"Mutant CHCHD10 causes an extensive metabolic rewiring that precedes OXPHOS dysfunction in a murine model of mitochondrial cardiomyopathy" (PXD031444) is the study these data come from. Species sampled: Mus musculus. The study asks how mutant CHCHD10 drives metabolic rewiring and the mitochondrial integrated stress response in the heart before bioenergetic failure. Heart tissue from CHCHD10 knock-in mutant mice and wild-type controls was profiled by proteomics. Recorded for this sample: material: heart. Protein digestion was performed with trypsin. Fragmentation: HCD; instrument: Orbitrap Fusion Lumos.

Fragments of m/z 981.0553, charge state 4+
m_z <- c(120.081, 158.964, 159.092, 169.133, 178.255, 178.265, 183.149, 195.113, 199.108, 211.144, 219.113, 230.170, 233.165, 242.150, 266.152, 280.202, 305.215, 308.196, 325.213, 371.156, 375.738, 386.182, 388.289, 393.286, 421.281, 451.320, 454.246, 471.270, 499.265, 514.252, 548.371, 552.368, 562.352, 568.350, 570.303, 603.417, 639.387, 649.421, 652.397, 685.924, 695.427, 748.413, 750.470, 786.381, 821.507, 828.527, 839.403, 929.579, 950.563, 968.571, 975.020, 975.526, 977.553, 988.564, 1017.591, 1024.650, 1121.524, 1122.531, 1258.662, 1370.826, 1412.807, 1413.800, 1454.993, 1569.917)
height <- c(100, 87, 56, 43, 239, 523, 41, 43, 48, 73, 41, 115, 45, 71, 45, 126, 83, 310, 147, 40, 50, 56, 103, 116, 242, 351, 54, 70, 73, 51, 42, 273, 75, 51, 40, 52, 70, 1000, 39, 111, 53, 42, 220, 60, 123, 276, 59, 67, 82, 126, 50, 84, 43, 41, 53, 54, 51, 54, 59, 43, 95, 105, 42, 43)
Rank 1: LAGAWASEAYTPQGLK[TMTpro]PVSTEAPPIIFATPTK[TMTpro]
Conf.: 0.90
Modifications: a TMTpro tag on K16 and a TMTpro tag on K32
Elemental formula: C170[13C]14H288N38[15N]4O51
Calculated mass: 3920.1585 Da
Precursor mass error: +8.6 ppm
Backbone bonds with an ion: 12 of 31
Interpreted peaks:
ion	m/z
y3	649.42
y1	451.32
int PPI	308.20
int PQGLK[TMTpro]	828.53
y2	552.37
int PPII	421.28
y4	750.47
y3 2+	325.21
y6	968.57
y5	821.51
y10-H2O 2+	685.92
imm(F)	120.08
b16 2+ isotope	975.53
cleaved tag	305.22
y6-H2O	950.56
b5	499.27
int PI	211.14
b3	242.15
int PPIIFA	639.39
a5	471.27
b8	786.38
b9-H2O	839.40
b22-NH3 2+	1258.66
imm(W)	159.09
int AGAW	386.18
b11 isotope	1122.53
int GLK[TMTpro]	603.42
int PPIIF	568.35
int PVSTE	514.25
b11	1121.52
y4 2+	375.74
b16 2+	975.02
int TP	199.11
int APP	266.15
int PP	195.11
y10-H2O	1370.83
int FA	219.11
int PI-CO	183.15
b6	570.30